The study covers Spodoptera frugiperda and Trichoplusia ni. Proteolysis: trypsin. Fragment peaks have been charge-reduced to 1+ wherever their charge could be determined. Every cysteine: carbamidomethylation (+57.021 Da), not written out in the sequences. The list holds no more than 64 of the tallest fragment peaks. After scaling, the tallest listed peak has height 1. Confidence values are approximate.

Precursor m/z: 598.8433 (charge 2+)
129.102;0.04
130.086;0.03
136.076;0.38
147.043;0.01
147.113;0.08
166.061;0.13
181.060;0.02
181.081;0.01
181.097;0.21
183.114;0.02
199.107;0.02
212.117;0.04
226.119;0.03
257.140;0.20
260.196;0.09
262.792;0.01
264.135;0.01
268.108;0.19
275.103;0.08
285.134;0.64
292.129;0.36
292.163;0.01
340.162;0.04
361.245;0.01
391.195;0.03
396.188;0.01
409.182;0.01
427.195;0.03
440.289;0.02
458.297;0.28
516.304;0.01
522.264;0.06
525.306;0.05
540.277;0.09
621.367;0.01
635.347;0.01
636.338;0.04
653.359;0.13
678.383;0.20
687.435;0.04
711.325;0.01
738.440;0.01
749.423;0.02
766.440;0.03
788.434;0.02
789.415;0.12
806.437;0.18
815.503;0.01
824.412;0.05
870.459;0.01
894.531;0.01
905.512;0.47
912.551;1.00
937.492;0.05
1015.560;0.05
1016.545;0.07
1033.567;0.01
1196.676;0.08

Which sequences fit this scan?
{"FHPQNSLILK": 0.99}

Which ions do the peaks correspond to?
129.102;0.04 [y1-H2O]
130.086;0.03 [y1-NH3]
136.076;0.38 [unassigned]
147.043;0.01 [unassigned]
147.113;0.08 [y1]
166.061;0.13 [unassigned]
181.060;0.02 [unassigned]
181.081;0.01 [unassigned]
181.097;0.21 [unassigned]
183.114;0.02 [unassigned]
199.107;0.02 [unassigned]
212.117;0.04 [unassigned]
226.119;0.03 [unassigned]
257.140;0.20 [a2]
260.196;0.09 [y2]
262.792;0.01 [unassigned]
264.135;0.01 [unassigned]
268.108;0.19 [unassigned]
275.103;0.08 [unassigned]
285.134;0.64 [b2]
292.129;0.36 [unassigned]
292.163;0.01 [unassigned]
340.162;0.04 [internal-PQN]
361.245;0.01 [unassigned]
391.195;0.03 [unassigned]
396.188;0.01 [unassigned]
409.182;0.01 [unassigned]
427.195;0.03 [internal-PQNS]
440.289;0.02 [unassigned]
458.297;0.28 [unassigned]
516.304;0.01 [y9-H2O++]
522.264;0.06 [unassigned]
525.306;0.05 [y9++]
540.277;0.09 [internal-PQNSL]
621.367;0.01 [unassigned]
635.347;0.01 [unassigned]
636.338;0.04 [unassigned]
653.359;0.13 [internal-PQNSLI]
678.383;0.20 [unassigned]
687.435;0.04 [y6]
711.325;0.01 [b6]
738.440;0.01 [unassigned]
749.423;0.02 [unassigned]
766.440;0.03 [unassigned]
788.434;0.02 [unassigned]
789.415;0.12 [unassigned]
806.437;0.18 [unassigned]
815.503;0.01 [y7]
824.412;0.05 [b7]
870.459;0.01 [unassigned]
894.531;0.01 [y8-H2O]
905.512;0.47 [unassigned]
912.551;1.00 [y8]
937.492;0.05 [b8]
1015.560;0.05 [unassigned]
1016.545;0.07 [unassigned]
1033.567;0.01 [b9-NH3]
1196.676;0.08 [p]

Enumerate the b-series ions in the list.
b2, b6, b7 and b8.